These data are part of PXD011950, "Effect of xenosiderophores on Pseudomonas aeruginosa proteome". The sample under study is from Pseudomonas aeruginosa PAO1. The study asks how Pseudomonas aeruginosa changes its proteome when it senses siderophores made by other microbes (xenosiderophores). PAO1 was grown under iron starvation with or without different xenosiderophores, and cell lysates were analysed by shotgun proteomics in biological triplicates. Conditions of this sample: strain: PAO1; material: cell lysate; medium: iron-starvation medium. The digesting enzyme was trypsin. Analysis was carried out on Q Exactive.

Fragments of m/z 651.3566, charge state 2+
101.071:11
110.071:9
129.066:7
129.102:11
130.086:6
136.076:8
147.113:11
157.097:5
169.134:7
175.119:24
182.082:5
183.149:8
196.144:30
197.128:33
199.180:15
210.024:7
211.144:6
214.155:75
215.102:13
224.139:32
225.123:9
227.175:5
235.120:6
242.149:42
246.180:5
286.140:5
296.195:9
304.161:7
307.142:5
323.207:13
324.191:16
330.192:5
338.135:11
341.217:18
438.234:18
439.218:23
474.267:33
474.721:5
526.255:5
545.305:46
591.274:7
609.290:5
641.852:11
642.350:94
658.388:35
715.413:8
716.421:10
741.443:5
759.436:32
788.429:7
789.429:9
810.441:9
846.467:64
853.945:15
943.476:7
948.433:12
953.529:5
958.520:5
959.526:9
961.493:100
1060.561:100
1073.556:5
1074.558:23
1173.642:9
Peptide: QLVDSTLAGLER
Confidence in the match: 99%
PTMs: none; Elemental formula: C55H96N16O20; Intensity explained: 70%; Backbone bonds with an ion: 10 of 11; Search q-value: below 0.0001; Measured neutral mass: 1300.699 Da
Ion assignments: 175.119 is y1+, 304.161 is y2+, 474.267 is y4+, 545.305 is y5+, 658.388 is y6+, 759.436 is y7+, 846.467 is y8+, 961.493 is y9+, 1060.561 is y10+, 1173.642 is y11+, 242.149 is b2+, 341.217 is b3+, 943.476 is y9-H2O+, 224.139 is b2-H2O+, 225.123 is b2-NH3+, 323.207 is b3-H2O+, 324.191 is b3-NH3+, 438.234 is b4-H2O+, 439.218 is b4-NH3+, 526.255 is b5-NH3+, 810.441 is b8-H2O+, 101.071 is a1+, 214.155 is a2+, 642.350 is p-H2O++, 129.066 is internal-AG, 215.102 is internal-VD